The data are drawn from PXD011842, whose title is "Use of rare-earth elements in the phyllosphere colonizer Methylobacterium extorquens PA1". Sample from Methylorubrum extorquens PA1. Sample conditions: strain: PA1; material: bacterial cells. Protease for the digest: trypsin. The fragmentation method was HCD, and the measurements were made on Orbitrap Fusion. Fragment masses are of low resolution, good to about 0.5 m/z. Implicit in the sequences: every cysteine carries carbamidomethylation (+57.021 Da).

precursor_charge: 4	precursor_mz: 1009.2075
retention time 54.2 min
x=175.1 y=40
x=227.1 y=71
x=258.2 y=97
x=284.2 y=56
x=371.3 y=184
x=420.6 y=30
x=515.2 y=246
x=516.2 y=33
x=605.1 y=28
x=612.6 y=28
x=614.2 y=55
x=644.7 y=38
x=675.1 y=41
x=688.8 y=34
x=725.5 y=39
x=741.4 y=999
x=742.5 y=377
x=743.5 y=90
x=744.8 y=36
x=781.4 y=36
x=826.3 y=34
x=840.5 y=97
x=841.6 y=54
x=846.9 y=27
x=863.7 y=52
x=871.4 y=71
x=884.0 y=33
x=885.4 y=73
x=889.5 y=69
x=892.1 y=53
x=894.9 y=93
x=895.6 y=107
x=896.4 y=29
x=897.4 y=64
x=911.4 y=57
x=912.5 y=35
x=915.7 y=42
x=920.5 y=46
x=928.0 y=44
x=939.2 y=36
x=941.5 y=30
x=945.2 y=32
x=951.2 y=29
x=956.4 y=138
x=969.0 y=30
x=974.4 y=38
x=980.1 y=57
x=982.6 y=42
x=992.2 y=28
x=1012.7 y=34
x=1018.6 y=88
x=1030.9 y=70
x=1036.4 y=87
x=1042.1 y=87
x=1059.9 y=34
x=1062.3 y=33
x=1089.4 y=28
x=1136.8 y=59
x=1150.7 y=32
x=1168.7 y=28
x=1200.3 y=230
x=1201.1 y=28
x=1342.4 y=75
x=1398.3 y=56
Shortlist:
1) SHDPSQEDPSQEGPSQGLQHEQPDALAADAAVPEPGADR (90%)
Mods: none | Theoretical neutral mass: 4032.7958 Da | Precursor mass error: +1.3 ppm | Bonds covered: 10 of 38 | From protein: Penicillin-binding protein (BK022_24560, A0A1S1P0Q0) | Protein positions: 2-40 | Organism: Methylorubrum extorquens | Precursor neutral mass: 4032.801 Da
Assigned peaks: 175.1 (y1), 258.2 (y5(2+)), 371.3 (y7(2+)), 515.2 (y5), 516.2 (y5+i), 741.4 (y7), 742.5 (y7+i), 781.4 (b7), 840.5 (y8), 841.6 (y8+i), 894.9 (b25(3+)), 911.4 (y9), 912.5 (y9+i), 956.4 (b27(3+)), 982.6 (y10), 1042.1 (b30(3+)), 1168.7 (y12), 1398.3 (b26(2+))